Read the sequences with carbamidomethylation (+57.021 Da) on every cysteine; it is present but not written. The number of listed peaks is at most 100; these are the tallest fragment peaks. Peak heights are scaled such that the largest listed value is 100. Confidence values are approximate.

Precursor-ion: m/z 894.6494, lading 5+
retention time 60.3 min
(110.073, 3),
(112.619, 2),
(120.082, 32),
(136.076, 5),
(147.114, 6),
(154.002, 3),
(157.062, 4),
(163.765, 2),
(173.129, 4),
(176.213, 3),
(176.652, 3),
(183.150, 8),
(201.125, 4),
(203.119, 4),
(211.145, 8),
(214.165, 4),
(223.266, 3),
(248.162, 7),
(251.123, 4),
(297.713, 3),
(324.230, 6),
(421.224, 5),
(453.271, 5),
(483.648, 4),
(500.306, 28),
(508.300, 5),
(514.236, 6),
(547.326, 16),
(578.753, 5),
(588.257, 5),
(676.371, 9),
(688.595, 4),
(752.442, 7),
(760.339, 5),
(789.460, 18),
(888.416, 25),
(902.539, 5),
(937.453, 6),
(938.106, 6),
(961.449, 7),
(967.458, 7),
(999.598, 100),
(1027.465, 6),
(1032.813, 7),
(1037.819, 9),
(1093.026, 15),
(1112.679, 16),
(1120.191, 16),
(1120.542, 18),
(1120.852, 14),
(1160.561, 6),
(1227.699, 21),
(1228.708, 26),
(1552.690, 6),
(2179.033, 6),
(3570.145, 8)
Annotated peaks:
147.11 y1 +K
248.16 y2 +T
547.33 y4 +WL
676.37 y5 +E
789.46 y6 +L
902.54 y7 +L
999.60 y8 +P
500.31 y8++
1112.68 y9 +L
1227.70 y10 +D
1027.47 b8
514.24 b8++
578.75 b9-H2O++
173.13 LS-CO internal
183.15 LP-CO internal
201.13 LS internal
211.15 LP internal
324.23 LPL internal
453.27 PLLE internal
752.44 PLLEWL internal
110.07 imm(H)
120.08 imm(F)
136.08 imm(Y)
1228.71 y10 isotope
Top hit: ELSHHEFFM[Oxidation]PGLVDTHIHASQYSFAGSSIDLPLLEWLTK
ID confidence: very likely, 90%
Other candidates: none close
Chemical formula: C206H302N50O60S
Theoretical neutral mass: 4468.1838 Da
Error: +6.0 ppm
Protein match: Guanine deaminase (GDA, Q9Y2T3)
Position in protein: 67-105
Species: Homo sapiens
Neutral mass: 4468.211 Da

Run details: The biological source of the sample is Homo sapiens. Enzymatic digestion was performed using trypsin. Acquired with HCD fragmentation.